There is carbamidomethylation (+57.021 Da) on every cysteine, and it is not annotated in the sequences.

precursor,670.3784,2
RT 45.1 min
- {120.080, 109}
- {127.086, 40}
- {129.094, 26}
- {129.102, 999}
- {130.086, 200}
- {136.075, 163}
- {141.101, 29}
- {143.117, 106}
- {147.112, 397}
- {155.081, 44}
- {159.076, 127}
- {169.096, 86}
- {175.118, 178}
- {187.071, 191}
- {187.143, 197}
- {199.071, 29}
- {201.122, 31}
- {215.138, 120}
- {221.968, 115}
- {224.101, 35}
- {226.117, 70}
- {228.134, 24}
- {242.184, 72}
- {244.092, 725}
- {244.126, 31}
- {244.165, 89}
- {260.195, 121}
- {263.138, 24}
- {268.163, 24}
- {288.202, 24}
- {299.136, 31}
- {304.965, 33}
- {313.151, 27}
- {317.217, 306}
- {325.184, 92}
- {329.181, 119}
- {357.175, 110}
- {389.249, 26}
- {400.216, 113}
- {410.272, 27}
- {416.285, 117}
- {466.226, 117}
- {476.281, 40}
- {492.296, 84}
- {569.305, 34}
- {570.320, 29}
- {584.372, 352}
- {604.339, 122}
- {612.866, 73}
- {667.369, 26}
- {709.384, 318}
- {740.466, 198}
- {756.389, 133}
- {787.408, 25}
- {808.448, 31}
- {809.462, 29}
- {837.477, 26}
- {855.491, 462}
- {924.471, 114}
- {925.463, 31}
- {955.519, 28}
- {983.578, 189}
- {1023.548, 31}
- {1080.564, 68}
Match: DAGLKN[+0.9840]GVPAVGLK, very strong, 99%
Modified residues: deamidation on N6 | Formula: C59H102N16O19 | Monoisotopic mass: 1338.7507 Da | Precursor error: -6.3 ppm | Share of listed intensity explained: 70% | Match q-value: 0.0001 | Protein match: Coatomer subunit alpha (Copa, Q8CIE6) | Organism: Mus musculus | Neutral mass: 1338.742 Da | Residues the ladder does not order: G7-V8, P9-A10
Identified fragments:
- {120.080, 109} <?>
- {127.086, 40} <?>
- {129.094, 26} <?>
- {129.102, 999} <y1-H2O>
- {130.086, 200} <y1-NH3>
- {136.075, 163} <?>
- {141.101, 29} <PA-CO internal>
- {143.117, 106} <?>
- {147.112, 397} <y1>
- {155.081, 44} <?>
- {159.076, 127} <a2>
- {169.096, 86} <PA internal>
- {175.118, 178} <?>
- {187.071, 191} <b2>
- {187.143, 197} <?>
- {199.071, 29} <?>
- {201.122, 31} <?>
- {215.138, 120} <?>
- {221.968, 115} <?>
- {224.101, 35} <?>
- {226.117, 70} <?>
- {228.134, 24} <AVG internal>
- {242.184, 72} <y2-H2O>
- {244.092, 725} <b3>
- {244.126, 31} <?>
- {244.165, 89} <?>
- {260.195, 121} <y2>
- {263.138, 24} <?>
- {268.163, 24} <VPA internal>
- {288.202, 24} <?>
- {299.136, 31} <?>
- {304.965, 33} <?>
- {313.151, 27} <?>
- {317.217, 306} <y3>
- {325.184, 92} <GVPA internal>
- {329.181, 119} <a4>
- {357.175, 110} <b4>
- {389.249, 26} <?>
- {400.216, 113} <KN[+0.9840]GV internal>
- {410.272, 27} <?>
- {416.285, 117} <y4>
- {466.226, 117} <?>
- {476.281, 40} <?>
- {492.296, 84} <y10(2+)>
- {569.305, 34} <?>
- {570.320, 29} <?>
- {584.372, 352} <y6>
- {604.339, 122} <?>
- {612.866, 73} <y13(2+)>
- {667.369, 26} <?>
- {709.384, 318} <?>
- {740.466, 198} <y8>
- {756.389, 133} <b8>
- {787.408, 25} <?>
- {808.448, 31} <?>
- {809.462, 29} <?>
- {837.477, 26} <?>
- {855.491, 462} <y9>
- {924.471, 114} <b10>
- {925.463, 31} <?>
- {955.519, 28} <?>
- {983.578, 189} <y10>
- {1023.548, 31} <b11>
- {1080.564, 68} <b12>

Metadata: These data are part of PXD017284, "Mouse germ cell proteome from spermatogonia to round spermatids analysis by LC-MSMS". Species of origin: Mus musculus. Experimental condition: material: male germ cells; fraction: fraction 2. The digestion used trypsin. Run on Q Exactive HF, fragmented with HCD.